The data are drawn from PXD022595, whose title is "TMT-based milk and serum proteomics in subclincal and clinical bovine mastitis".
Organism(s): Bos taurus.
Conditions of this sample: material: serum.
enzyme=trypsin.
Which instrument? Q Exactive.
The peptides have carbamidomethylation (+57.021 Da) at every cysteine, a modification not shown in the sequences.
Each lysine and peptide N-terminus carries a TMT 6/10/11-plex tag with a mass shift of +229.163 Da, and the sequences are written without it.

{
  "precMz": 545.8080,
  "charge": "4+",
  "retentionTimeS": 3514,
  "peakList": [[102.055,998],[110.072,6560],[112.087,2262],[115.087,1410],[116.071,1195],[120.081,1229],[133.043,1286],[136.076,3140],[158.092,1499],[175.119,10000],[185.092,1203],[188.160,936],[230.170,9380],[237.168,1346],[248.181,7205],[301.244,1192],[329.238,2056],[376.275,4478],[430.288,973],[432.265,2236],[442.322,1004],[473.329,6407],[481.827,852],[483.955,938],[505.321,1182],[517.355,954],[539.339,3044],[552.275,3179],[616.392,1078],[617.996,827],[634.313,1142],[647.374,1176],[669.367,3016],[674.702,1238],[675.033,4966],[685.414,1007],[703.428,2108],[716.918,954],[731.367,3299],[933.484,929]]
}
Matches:
* VIYKDSERPSGISDR	very high, 99%
Modifications: only the fixed ones
Formula: C89[13C]8H160N24[15N]2O30
Theoretical neutral mass: 2179.2003 Da
Protein: Ig-like domain-containing protein (A0AAA9SGJ8)
Location: 46-60
Organism: Bos taurus
Measured neutral mass: 2179.203 Da
Fragment ions: 175.119 is y1, 634.313 is y6, 731.367 is y7, 552.275 is y10^2, 617.996 is y14^3, 329.238 is b1, 442.322 is b2, 481.827 is b4^2, 539.339 is b5^2, 647.374 is b7^2, 483.955 is b8^3, 669.367 is b14^3, 158.092 is y1-NH3, 716.918 is b8-NH3^2, 301.244 is a1, 102.055 is imm(E), 112.087 is imm(R-NH3), 136.076 is imm(Y), 230.170 is whole tag